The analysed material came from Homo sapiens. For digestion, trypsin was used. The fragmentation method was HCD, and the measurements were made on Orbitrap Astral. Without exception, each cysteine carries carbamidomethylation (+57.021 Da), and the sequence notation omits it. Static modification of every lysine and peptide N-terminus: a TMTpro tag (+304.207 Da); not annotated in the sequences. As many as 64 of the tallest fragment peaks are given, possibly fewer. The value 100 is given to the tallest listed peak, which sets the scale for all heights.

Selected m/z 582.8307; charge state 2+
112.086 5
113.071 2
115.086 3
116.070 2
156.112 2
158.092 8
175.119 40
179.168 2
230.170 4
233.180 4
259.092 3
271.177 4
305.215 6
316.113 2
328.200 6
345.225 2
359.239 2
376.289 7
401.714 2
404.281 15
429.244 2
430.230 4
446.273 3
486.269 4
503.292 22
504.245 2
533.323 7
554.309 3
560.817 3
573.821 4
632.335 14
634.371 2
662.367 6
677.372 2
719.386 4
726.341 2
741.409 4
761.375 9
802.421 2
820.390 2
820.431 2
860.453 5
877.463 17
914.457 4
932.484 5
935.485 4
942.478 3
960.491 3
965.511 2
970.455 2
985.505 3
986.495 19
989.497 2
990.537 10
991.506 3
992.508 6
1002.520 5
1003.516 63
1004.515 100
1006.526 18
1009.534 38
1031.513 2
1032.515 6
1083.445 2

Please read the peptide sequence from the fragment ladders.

The precursor's neutral mass is 1163.647 Da, given m/z 582.8307 and charge 2+.

For the y series, read from the C-terminus and start from water plus a proton (19.018):
y1 175.119: +156.101 = R
y3 345.225: +170.106 = possibly A + V, or G + L/I (order not shown)
y4 446.273: +101.048 = T
y5 503.292: +57.019 = G
y6 632.335: +129.043 = E
y7 761.375: +129.040 = E
From: last y ion; to: whole peptide (MH+); difference: 403.28 = V with the terminal +304.21

Start at 1.007 (a proton) and follow the b series from the N-terminus:
b1 404.281: +403.274 = V with the terminal +304.21
b2 533.323: +129.042 = E
b3 662.367: +129.044 = E
b4 719.386: +57.019 = G
b5 820.431: +101.045 = T
b6 877.463: +57.032 = G
b7 990.537: +113.074 = L/I
Beyond the last b ion, up to the whole peptide (MH+, less water): 156.11 = R

The matched peptide is VEEGTGLR, calculated mass 1163.647 Da. The steps do not tell L from I, so the letters chosen there are not shown by the ladders.

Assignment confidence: confident, 99%
Annotation: y1 = 175.119; y5 = 503.292; b6 = 877.463; b1 = 404.281; y6 = 632.335; b7 = 990.537; y7 = 761.375; y1-NH3 = 158.092; a1 = 376.289; b2 = 533.323; b3 = 662.367; whole tag = 305.215; y3-NH3 = 328.200; immonium R-NH3 = 112.086; b4 = 719.386; y2-NH3 = 271.177; y5-NH3 = 486.269; precursor-H2O^2 = 573.821; y4 = 446.273; a3 = 634.371; b5 = 820.431; y3 = 345.225; y4-NH3 = 429.244; internal EEG = 316.113; b5-H2O = 802.421